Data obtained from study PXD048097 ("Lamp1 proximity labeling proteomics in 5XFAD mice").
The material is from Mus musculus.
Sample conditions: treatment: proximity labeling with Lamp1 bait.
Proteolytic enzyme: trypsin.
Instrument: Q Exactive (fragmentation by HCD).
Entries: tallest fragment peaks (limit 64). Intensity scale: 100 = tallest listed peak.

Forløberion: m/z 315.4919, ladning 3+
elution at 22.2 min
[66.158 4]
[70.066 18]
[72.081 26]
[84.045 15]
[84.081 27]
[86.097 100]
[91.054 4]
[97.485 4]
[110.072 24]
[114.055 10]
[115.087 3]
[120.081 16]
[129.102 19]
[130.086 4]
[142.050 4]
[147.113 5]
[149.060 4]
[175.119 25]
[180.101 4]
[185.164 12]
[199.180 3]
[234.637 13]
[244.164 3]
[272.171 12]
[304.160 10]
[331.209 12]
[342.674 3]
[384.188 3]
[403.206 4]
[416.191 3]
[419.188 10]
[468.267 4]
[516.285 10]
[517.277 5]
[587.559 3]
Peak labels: 72.081 is V immonium; 84.045 is E-H2O immonium; 86.097 is L/I immonium; 110.072 is H immonium; 175.119 is y(1); 234.637 is y(4)++; 331.209 is y(3); 342.674 is y(6)++; 416.191 is y(7)++; 468.267 is y(4)
Call: LM[+15.9949]SEHGVR, firm
Precursor error: -0.7 ppm
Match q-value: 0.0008
Protein's organism: Mus musculus